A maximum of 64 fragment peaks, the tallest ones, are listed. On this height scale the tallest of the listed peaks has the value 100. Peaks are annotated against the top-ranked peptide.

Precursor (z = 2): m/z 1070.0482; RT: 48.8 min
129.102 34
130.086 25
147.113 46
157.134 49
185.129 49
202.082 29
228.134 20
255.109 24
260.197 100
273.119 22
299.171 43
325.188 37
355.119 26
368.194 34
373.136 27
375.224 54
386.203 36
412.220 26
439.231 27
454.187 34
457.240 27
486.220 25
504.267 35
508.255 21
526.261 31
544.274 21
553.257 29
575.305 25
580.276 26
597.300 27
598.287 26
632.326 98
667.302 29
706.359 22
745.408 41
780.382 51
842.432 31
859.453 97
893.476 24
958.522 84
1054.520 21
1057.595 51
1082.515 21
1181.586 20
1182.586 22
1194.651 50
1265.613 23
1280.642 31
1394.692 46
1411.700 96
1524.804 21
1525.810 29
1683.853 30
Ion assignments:
| m/z | ion |
|---|---|
| 147.113 | y1 +K |
| 260.197 | y2 +L |
| 375.224 | y3 +D |
| 504.267 | y4 +E |
| 575.305 | y5 +A |
| 632.326 | y6 +G |
| 745.408 | y7 +I |
| 859.453 | y8 +N |
| 958.522 | y9 +V |
| 1057.595 | y10 +V |
| 1194.651 | y11 +H |
| 1411.700 | y13 +GC(+57.02) |
| 706.359 | y13²⁺ |
| 185.129 | b2 +AL |
| 299.171 | b3 +N |
| 386.203 | b4 +S |
| 457.240 | b5 +A |
| 544.274 | b6 +S |
| 1082.515 | b11 |
| 1181.586 | b12 +V |
| 1280.642 | b13 +V |
| 1394.692 | b14 +N |
| 129.102 | y1-H2O |
| 130.086 | y1-NH3 |
| 842.432 | y8-NH3 |
| 368.194 | b4-H2O |
| 439.231 | b5-H2O |
| 526.261 | b6-H2O |
| 597.300 | b7-H2O |
| 598.287 | b7-NH3 |
| 157.134 | a2 |
| 202.082 | NS internal |
| 228.134 | LN internal |
| 255.109 | NSA-H2O internal |
| 273.119 | NSA internal |
| 355.119 | GC(+57.02)H internal |
| 373.136 | GAED internal |
| 454.187 | GC(+57.02)HV internal |
| 1182.586 | b12 13C |
Leading candidate: ALNSASAIGC(+57.02)HVVNIGAEDLK (99%)
Modified residues: carbamidomethylation on C10
Elemental formula: C90H151N27O31S
Calculated mass: 2138.0790 Da
Mass error: +1.3 ppm
Explained intensity: 80%
Bonds covered: 17 of 20
Neutral mass: 2138.082 Da

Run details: Taxon: Homo sapiens. Experimental condition: clinical group: histologically normal; time: adult; material: monocytes; extract: basic reversed-phase peptide fractionation; method: basic reversed-phase fractionation, LTQ Orbitrap Elite; fraction: 27. Fragmented using HCD.